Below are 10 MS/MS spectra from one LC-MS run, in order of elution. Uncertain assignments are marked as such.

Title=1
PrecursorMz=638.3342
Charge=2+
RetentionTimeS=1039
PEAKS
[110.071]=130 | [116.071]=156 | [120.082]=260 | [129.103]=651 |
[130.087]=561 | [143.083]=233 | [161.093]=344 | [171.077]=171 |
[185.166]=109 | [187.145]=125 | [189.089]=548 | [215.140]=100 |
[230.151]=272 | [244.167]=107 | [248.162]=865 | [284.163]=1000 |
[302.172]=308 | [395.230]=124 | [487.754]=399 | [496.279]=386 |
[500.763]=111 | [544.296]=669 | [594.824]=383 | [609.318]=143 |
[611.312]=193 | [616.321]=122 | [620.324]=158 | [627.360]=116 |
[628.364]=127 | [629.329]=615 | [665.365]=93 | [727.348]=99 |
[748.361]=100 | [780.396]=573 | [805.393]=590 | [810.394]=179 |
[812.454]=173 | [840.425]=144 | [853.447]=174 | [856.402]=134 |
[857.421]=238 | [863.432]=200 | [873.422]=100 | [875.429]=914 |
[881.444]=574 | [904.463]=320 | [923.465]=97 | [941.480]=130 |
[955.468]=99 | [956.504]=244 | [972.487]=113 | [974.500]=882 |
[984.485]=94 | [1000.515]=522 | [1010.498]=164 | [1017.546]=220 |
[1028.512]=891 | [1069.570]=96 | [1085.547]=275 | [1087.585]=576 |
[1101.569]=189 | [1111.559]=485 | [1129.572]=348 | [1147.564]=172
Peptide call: KTVHYNPTSTK
Estimated confidence: very likely, 90%
Monoisotopic mass: 1274.6619 Da
Source protein: Serine/threonine-protein kinase PLK3 (Plk3, Q60806)
Residues: 487-497
Ions assigned: 110.071: imm(H), 129.103: y1-H2O, 130.087: y1-NH3, 230.151: b2, 248.162: y2, 629.329: b5, 810.394: y7, 840.425: b7, 923.465: b8-H2O, 941.480: b8, 1000.515: a9, 1010.498: b9-H2O, 1028.512: b9, 1101.569: a10, 1111.559: b10-H2O, 1129.572: b10, 1147.564: y10

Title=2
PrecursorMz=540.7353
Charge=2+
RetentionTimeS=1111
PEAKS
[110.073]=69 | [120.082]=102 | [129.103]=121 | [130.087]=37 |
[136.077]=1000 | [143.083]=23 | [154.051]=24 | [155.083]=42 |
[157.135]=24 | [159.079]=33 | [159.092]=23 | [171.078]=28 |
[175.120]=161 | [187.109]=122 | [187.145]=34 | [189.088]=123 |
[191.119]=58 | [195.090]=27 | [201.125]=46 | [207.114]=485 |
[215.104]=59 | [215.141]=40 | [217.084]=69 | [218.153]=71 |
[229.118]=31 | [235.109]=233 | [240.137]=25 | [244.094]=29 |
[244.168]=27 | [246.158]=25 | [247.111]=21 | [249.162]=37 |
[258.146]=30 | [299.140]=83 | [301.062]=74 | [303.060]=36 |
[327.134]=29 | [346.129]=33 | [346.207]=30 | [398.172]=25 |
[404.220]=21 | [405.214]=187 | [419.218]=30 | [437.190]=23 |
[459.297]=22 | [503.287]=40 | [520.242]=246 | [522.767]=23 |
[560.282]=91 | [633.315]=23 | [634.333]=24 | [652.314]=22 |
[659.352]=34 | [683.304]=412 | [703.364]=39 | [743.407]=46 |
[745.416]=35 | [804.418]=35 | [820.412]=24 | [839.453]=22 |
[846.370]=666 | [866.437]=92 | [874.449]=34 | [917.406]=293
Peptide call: YAYYDTER
Estimated confidence: near certain, 99%
Monoisotopic mass: 1079.4560 Da
Source protein: Eukaryotic translation initiation factor 3 subunit F (Eif3f, Q9DCH4)
Residues: 243-250
Ions assigned: 136.077: imm(Y), 175.120: y1, 189.088: int(DT-CO), 207.114: a2, 217.084: int(DT), 235.109: b2, 299.140: int(YY-CO), 327.134: int(YY), 346.129: int(DTE), 398.172: b3, 405.214: y3, 520.242: y4, 683.304: y5, 846.370: y6, 917.406: y7

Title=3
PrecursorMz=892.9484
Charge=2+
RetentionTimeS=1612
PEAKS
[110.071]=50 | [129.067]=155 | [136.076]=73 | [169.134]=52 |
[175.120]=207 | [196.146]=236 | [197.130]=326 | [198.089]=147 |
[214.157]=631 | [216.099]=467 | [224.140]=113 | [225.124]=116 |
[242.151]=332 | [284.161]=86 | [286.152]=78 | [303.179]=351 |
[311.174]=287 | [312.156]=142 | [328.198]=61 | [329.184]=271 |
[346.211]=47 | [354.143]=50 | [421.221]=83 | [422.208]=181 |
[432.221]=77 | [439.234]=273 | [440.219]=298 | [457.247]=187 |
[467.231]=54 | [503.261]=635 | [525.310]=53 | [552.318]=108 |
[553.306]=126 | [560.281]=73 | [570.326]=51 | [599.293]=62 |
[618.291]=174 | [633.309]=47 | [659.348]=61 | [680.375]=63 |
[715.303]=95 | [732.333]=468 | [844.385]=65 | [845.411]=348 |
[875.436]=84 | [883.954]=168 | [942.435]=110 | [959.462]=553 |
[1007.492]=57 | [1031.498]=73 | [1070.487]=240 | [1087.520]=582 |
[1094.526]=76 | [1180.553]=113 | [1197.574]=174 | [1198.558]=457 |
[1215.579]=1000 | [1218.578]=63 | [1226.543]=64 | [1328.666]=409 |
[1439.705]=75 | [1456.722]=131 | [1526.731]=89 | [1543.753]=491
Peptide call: QISQIQQNINDAEQR
Estimated confidence: near certain, 99%
Monoisotopic mass: 1783.8813 Da
Source protein: Keratin, type II cytoskeletal 1 (Krt1, P04104)
Residues: 426-440
Ions assigned: 175.120: y1, 198.089: int(SQ-H2O), 214.157: a2, 216.099: int(SQ), 224.140: b2-H2O, 225.124: b2-NH3, 242.151: b2, 286.152: y2-NH3, 303.179: y2, 311.174: b3-H2O, 312.156: b3-NH3, 329.184: b3, 432.221: y3, 439.234: b4-H2O, 440.219: b4-NH3, 457.247: b4, 503.261: y4, 552.318: b5-H2O, 553.306: b5-NH3, 570.326: b5, 599.293: y10-H2O++, 618.291: y5, 680.375: b6-H2O, 715.303: y6-NH3, 732.333: y6, 845.411: y7, 883.954: parent-H2O++, 942.435: y8-NH3, 959.462: y8, 1070.487: y9-NH3, 1087.520: y9, 1197.574: y10-H2O, 1198.558: y10-NH3, 1215.579: y10, 1328.666: y11, 1439.705: y12-NH3, 1456.722: y12, 1526.731: y13-NH3, 1543.753: y13

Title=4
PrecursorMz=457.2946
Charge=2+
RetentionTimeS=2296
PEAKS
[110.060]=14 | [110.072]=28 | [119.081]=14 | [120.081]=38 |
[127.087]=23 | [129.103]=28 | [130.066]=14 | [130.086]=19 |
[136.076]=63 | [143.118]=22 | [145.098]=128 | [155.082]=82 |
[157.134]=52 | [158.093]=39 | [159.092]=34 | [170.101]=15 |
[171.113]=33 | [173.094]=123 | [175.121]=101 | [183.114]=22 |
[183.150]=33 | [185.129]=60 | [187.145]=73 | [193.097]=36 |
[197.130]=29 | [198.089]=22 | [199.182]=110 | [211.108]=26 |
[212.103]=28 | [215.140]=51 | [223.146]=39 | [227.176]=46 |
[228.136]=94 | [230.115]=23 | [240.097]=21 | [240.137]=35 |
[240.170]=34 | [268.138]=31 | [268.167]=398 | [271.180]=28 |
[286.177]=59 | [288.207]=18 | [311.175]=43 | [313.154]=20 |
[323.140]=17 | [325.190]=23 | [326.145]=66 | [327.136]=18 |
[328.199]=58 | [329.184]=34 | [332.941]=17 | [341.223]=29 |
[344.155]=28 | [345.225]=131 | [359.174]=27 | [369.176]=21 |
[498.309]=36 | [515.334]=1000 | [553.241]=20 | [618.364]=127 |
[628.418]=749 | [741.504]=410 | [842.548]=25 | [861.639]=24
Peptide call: ATIGALVLR
Estimated confidence: near certain, 99%
Monoisotopic mass: 912.5757 Da
Ions assigned: 143.118: int(IG-CO), 145.098: a2, 155.082: b2-H2O, 157.134: int(AL-CO), 158.093: y1-NH3, 171.113: int(IG), 173.094: b2, 175.121: y1, 185.129: int(AL), 187.145: int(TI-CO), 197.130: int(TI-H2O), 215.140: int(TI), 268.167: b3-H2O, 271.180: y2-NH3, 286.177: b3, 288.207: y2, 325.190: b4-H2O, 341.223: int(GALV), 628.418: y6, 741.504: y7, 842.548: y8

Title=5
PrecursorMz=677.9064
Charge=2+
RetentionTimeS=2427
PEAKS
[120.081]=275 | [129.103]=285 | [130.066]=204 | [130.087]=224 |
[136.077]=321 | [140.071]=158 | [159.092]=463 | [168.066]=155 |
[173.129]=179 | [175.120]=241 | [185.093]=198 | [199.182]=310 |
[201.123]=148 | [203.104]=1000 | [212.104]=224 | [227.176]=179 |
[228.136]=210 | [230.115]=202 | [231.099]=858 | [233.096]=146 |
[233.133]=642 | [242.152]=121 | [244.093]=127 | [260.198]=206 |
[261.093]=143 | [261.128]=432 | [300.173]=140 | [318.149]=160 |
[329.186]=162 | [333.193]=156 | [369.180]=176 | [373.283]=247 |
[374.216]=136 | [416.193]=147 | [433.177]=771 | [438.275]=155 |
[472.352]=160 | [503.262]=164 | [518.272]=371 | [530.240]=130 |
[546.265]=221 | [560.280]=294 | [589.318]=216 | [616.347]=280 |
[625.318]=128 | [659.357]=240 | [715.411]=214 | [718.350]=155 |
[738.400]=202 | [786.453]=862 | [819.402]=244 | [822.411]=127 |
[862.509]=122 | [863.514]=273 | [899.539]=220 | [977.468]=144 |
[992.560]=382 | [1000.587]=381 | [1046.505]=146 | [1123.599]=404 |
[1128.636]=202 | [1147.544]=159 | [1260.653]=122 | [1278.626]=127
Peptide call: LLQTIAVLEAQR
Estimated confidence: near certain, 99%
Monoisotopic mass: 1353.7980 Da
Source protein: ZZ-type zinc finger-containing protein 3 (Zzz3, Q6KAQ7)
Residues: 513-524
Ions assigned: 175.120: y1, 199.182: a2, 227.176: b2, 374.216: y3, 438.275: b4-H2O, 503.262: y4, 616.347: y5, 715.411: y6, 786.453: y7, 899.539: y8, 1000.587: y9, 1128.636: y10

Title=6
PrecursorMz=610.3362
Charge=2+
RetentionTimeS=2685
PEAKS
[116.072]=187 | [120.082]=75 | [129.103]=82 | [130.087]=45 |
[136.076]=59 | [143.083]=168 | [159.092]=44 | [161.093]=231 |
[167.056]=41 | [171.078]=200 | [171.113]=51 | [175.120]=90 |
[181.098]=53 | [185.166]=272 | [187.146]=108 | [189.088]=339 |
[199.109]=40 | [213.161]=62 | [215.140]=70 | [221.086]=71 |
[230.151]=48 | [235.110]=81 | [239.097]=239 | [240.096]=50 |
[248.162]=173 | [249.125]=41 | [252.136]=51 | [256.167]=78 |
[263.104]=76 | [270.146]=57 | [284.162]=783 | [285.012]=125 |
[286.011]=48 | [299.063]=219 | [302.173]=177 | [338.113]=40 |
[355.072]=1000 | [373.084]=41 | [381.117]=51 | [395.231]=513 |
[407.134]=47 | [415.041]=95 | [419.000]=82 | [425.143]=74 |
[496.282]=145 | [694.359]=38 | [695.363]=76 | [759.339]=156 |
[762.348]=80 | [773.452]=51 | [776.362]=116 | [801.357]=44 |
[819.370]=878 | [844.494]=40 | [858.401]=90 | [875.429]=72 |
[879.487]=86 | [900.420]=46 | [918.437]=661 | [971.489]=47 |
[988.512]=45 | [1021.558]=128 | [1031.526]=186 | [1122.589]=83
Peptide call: DFLAGGVAAAISK
Estimated confidence: toss-up, 60%
Competing matches: another sequence or form (toss-up, 40%)
Ions assigned: 120.082: imm(F), 129.103: y1-H2O, 130.087: y1-NH3, 235.110: a2, 263.104: b2, 773.452: y9, 844.494: y10

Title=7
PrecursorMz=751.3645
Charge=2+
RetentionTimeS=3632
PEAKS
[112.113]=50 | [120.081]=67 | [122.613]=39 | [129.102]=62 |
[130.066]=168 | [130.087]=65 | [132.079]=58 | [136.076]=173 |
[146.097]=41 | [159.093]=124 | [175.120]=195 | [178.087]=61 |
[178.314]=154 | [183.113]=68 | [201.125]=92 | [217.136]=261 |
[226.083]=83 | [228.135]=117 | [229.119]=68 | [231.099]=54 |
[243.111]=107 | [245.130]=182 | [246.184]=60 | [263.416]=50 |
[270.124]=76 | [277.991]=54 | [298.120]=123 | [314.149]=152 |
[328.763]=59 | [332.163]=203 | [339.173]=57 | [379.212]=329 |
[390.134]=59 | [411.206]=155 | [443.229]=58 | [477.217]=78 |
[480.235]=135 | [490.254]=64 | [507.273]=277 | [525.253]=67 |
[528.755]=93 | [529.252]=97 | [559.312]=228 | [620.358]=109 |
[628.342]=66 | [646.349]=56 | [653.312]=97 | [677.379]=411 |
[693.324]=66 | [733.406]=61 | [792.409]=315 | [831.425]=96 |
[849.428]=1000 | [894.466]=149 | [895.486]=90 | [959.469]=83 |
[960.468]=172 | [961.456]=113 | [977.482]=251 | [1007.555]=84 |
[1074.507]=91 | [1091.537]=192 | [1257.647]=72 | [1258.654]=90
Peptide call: [Gln->pyro-Glu]-QWLNQGDGIQGFR
Estimated confidence: near certain, 99%
Monoisotopic mass: 1500.7110 Da
Source protein: Transforming growth factor beta-1 proprotein (Tgfb1, P04202)
Residues: 206-218
Ions assigned: 120.081: imm(F), 159.093: imm(W), 175.120: y1, 228.135: int(LN), 243.111: int(NQ), 270.124: a2, 298.120: b2, 379.212: y3, 411.206: b3, 480.235: y9-H2O++, 507.273: y4, 525.253: b4, 620.358: y5, 653.312: b5, 677.379: y6, 792.409: y7, 831.425: y8-H2O, 849.428: y8, 959.469: y9-H2O, 960.468: y9-NH3, 977.482: y9, 1074.507: y10-NH3, 1091.537: y10

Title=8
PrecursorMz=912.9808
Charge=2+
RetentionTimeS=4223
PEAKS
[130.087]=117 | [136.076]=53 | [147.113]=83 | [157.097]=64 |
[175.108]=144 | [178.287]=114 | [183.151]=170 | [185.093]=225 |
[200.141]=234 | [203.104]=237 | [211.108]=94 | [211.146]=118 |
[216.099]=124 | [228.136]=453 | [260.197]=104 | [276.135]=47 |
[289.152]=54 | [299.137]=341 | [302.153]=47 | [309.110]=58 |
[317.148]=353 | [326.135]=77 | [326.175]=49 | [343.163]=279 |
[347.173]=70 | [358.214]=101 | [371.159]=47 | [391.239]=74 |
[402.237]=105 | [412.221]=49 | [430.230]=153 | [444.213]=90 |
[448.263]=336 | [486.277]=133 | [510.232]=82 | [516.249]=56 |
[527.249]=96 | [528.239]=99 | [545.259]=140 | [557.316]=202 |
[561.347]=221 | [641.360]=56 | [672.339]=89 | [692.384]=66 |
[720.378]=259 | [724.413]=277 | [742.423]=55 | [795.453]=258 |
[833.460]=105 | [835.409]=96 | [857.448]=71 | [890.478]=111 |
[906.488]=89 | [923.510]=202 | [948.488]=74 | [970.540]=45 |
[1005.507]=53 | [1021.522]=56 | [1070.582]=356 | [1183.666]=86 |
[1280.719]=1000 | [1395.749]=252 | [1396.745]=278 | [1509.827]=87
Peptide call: TTNLDPIFQAYIGMLK
Estimated confidence: near certain, 99%
Monoisotopic mass: 1823.9492 Da
Source protein: Keratin, type II cytoskeletal 2 epidermal (Krt2, Q3TTY5)
Residues: 243-258
Ions assigned: 130.087: y1-NH3, 136.076: imm(Y), 147.113: y1, 175.108: a2, 183.151: int(PI-CO), 185.093: b2-H2O, 200.141: int(NL-CO), 203.104: b2, 211.146: int(PI), 216.099: int(TN), 228.136: int(NL), 260.197: y2, 276.135: int(FQ), 289.152: a3, 299.137: b3-H2O, 302.153: int(IGM), 317.148: b3, 326.175: int(LDP), 343.163: int(NLD), 347.173: int(FQA), 358.214: int(PIF), 391.239: y3, 402.237: a4, 412.221: b4-H2O, 430.230: b4, 444.213: int(TNLD), 448.263: y4, 486.277: int(PIFQ), 527.249: b5-H2O, 528.239: b5-NH3, 545.259: b5, 557.316: int(PIFQA), 561.347: y5, 720.378: int(PIFQAY), 724.413: y6, 795.453: y7, 906.488: y8-NH3, 923.510: y8, 1070.582: y9, 1183.666: y10, 1280.719: y11, 1395.749: y12, 1396.745: y12 isotope

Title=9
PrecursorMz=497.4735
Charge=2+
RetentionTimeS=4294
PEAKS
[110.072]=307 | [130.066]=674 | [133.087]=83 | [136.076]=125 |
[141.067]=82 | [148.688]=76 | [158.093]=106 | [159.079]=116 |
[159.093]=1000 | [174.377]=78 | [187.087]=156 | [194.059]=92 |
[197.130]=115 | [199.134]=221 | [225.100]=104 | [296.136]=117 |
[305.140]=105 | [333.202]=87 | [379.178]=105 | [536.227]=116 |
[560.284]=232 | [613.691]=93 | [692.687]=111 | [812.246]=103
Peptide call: unidentified

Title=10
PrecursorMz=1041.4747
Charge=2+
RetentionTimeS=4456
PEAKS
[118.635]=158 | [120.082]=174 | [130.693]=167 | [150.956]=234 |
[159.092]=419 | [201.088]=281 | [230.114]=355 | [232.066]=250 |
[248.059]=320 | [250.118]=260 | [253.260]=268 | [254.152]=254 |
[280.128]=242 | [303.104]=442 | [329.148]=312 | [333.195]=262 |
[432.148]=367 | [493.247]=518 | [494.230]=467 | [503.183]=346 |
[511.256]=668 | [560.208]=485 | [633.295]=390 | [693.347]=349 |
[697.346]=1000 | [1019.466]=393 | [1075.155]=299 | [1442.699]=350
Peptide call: none found

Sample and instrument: The sample originates from Mus musculus. The study asks how ursodeoxycholic acid lowers TGF-β1 protein via the TGR5-cAMP-PKA axis. Immunoprecipitates from HEK293T cells overexpressing TGF-β1, with or without PKA catalytic subunit (PRKACA), were analysed by LC-MS/MS. The aim was to find interacting proteins and Ser/Thr phosphorylation sites of TGF-β1. Sample details: strain: HEK293T; material: immunoprecipitate from cells. The protease used was trypsin. Precursors were fragmented using HCD; instrument: Orbitrap Fusion Lumos.